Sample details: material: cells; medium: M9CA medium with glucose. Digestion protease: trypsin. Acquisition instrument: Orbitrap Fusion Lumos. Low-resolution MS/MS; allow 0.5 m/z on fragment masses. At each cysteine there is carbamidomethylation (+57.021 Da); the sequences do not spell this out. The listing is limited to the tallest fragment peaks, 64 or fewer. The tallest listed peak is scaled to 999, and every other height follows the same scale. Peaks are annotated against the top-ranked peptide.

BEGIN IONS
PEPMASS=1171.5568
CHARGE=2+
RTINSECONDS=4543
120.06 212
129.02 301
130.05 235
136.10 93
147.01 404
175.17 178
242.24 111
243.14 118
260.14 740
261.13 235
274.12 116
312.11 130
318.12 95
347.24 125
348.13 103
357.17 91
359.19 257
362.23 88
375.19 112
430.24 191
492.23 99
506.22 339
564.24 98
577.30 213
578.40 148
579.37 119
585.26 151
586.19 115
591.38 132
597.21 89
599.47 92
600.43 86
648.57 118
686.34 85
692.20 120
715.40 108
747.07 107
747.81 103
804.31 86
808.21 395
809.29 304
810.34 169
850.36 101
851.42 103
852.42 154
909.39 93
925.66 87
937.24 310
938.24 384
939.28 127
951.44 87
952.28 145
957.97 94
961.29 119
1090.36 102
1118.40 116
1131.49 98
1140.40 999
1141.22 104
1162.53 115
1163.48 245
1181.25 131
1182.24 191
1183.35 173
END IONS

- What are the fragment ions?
  120.06 → imm F
129.02 → y1-18
147.01 → y1
243.14 → y2-17 or b2-18
260.14 → y2
359.19 → y3
430.24 → y4
564.24 → b4
577.30 → y5
808.21 → b6
850.36 → y8
909.39 → a7
937.24 → b7
951.44 → y9
1162.53 → precursor-18^2+
1181.25 → b9

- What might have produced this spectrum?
  EMFREDEPM[+15.9949]PLTSGEFAVLK
Probability: 0.99